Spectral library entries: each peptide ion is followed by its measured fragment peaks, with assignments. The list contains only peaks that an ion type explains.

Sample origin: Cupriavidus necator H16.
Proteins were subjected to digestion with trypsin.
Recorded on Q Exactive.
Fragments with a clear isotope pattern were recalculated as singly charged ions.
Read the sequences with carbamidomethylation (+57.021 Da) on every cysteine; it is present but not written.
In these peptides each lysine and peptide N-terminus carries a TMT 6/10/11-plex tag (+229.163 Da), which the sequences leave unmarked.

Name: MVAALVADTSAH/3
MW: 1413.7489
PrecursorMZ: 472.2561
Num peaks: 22
110.072 465 immonium H
143.119 94 internal VA-28
156.078 721 y(1)
171.114 63 internal VA
209.105 54 y(2)-18
227.115 170 y(2)
230.172 641 cleaved tag
314.148 65 y(3)
333.219 52 a(1)
361.213 156 b(1)
415.197 98 y(4)
432.287 45 a(2)
460.282 232 b(2)
503.325 41 a(3)
530.225 92 y(5)
531.320 639 b(3)
574.361 87 a(4)
601.261 143 y(6)
602.356 999 b(4)
687.445 45 a(5)
700.328 62 y(7)
715.441 369 b(5)
Estimated confidence: near certain, 99%

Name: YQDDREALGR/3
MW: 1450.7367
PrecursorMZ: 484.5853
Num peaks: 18
101.072 68 immonium Q
102.056 94 immonium E
112.088 323 immonium R-17
136.077 314 immonium Y
158.093 225 y(1)-17
175.120 587 y(1)
230.172 999 cleaved tag
232.141 52 y(2)
345.225 60 y(3)
393.236 98 b(1)
416.266 144 y(4)
521.294 65 b(2)
545.307 116 y(5)
636.322 244 b(3)
701.409 296 y(6)
816.438 494 y(7)
1107.540 54 b(7)
1451.749 389 precursor
Estimated confidence: near certain, 99%

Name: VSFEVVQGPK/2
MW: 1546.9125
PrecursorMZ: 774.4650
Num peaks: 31
101.072 35 immonium Q
120.082 64 immonium F
201.124 53 internal EV-28
229.119 67 internal EV
230.171 794 cleaved tag
301.245 151 a(1)
328.189 35 internal EVV
329.240 182 b(1)
364.152 32 internal SFE
376.277 163 y(1)
416.273 101 b(2)
463.222 31 internal SFEV
473.331 259 y(2)
530.352 258 y(3)
535.348 31 a(3)
563.342 77 b(3)
641.385 74 y(4)-17
658.410 152 y(4)
664.388 57 a(4)
692.383 315 b(4)
757.480 155 y(5)
763.458 48 a(5)
791.452 209 b(5)
856.550 56 y(6)
890.522 183 b(6)
985.593 35 y(7)
1018.581 103 b(7)
1075.602 43 b(8)
1132.662 33 y(8)
1219.689 119 y(9)
1547.928 999 precursor
Estimated confidence: near certain, 99%